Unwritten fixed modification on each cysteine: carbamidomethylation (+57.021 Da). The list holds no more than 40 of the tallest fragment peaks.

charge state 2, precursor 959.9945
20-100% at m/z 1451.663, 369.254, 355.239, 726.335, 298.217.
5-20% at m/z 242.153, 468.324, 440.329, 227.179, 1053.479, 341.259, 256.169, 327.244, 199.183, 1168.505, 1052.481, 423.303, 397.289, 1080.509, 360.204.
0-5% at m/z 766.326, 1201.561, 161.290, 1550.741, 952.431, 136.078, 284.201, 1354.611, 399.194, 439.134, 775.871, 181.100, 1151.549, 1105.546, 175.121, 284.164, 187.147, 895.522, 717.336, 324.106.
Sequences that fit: {"LIAAVPSVDTSVCSQESR": 0.99}
Molecular formula: C79H135N23O30S
Calculated monoisotopic mass: 1917.9466 Da
Precursor mass error: +14.5 ppm
Share of listed intensity explained: 83%
Backbone bonds with an ion: 10 of 17
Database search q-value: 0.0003
Species: Brochothrix thermosphacta
Neutral mass: 1917.974 Da
Marked peaks:
1451.663	y13
369.254	b4
355.239	internal IAAV
726.335	y13^2
298.217	b3
242.153	internal AAV
468.324	b5
440.329	a5
227.179	b2
1053.479	y9
341.259	a4
256.169	internal IAA
199.183	a2
1168.505	y10
766.326	y6
1550.741	y14
952.431	y8
1354.611	y12
399.194	internal PSVD
775.871	y14^2
175.121	y1
284.164	internal VPS
717.336	y13-18^2

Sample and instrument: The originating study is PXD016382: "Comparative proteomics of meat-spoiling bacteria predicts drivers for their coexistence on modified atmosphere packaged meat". Conditions of this sample: material: bacterial cells; medium: meat simulation medium; time: exponential growth phase. Cleaved with trypsin. Fragmentation: HCD; instrument: Q Exactive HF-X.